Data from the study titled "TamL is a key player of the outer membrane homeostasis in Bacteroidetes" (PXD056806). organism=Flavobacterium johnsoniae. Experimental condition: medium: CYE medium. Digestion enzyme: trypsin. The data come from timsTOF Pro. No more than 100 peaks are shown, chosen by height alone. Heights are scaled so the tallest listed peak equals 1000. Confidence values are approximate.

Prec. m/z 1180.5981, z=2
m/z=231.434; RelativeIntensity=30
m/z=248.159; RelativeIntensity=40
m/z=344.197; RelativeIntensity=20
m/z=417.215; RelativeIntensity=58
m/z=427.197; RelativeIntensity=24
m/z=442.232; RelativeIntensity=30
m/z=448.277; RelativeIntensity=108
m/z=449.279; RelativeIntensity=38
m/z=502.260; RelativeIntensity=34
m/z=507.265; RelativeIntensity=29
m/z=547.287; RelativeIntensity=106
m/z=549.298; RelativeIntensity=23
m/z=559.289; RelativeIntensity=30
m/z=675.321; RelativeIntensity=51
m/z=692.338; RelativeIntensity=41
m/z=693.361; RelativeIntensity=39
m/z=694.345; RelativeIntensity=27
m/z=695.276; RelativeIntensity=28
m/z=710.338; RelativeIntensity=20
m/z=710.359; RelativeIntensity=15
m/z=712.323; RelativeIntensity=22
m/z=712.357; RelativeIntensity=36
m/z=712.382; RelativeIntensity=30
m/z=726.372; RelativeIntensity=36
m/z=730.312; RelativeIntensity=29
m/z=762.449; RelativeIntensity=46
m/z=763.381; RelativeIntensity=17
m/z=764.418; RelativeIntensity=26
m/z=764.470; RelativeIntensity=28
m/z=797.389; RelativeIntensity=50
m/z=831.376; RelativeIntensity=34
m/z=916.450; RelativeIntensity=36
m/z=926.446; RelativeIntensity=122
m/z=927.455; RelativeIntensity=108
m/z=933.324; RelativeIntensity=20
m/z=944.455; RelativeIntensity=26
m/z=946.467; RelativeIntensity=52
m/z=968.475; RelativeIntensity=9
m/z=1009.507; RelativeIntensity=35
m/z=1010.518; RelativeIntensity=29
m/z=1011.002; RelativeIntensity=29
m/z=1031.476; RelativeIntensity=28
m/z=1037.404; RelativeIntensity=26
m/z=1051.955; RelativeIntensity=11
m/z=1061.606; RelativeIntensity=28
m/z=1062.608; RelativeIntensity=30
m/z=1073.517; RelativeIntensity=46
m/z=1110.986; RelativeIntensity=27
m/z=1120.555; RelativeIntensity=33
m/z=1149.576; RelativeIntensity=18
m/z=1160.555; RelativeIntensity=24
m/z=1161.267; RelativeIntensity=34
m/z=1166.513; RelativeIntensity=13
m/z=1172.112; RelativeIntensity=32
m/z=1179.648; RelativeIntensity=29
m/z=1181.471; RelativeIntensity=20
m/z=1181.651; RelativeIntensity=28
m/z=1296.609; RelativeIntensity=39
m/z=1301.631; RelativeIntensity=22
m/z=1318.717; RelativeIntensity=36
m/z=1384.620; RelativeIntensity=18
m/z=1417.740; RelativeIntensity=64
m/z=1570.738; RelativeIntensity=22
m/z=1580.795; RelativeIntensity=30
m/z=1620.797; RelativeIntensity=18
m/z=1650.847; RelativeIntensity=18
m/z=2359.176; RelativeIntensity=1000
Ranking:
- TIQFGYSFPQ[Deamidated]EWINSISLTK (confidence 80%)
- TIQFGYSFPQEWINSISLTK picked at isotope +1 (confidence 5%)
Either deamidation, or the instrument picked a heavier isotope.
Protein: TonB-linked outer membrane protein, SusC/RagA family (SAMN05444388_101374, A0A1M5GE35); Location: 974-993; Organism: Flavobacterium johnsoniae
Peak annotations, taking the likeliest candidate:
ion	m/z
y2	248.159
y4	448.277
y4+i	449.279
b5	547.287
b6-H2O	692.338
b6	710.359
y7	762.449
b7	797.389
b8-H2O	926.446
b8-H2O+i	927.455
b8	944.455
y17²⁺	1009.507
y9	1061.606
y9+i	1062.608
y18²⁺	1073.517
y14	1650.847